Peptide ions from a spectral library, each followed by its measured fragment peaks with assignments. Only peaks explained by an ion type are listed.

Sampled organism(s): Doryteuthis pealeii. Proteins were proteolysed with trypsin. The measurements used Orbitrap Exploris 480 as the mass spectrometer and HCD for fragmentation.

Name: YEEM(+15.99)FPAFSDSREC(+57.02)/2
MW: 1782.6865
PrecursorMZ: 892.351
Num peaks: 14
265.118 15 a2
293.113 16 b2
422.156 16 b3
534.724 4 y9^2
551.225 30 y4
569.190 8 b4
666.250 4 y5
753.283 11 y6
900.350 13 y7
971.389 13 y8
1050.426 4 y9-18
1051.416 4 y9-17
1068.442 100 y9
1215.510 20 y10
ID confidence: confident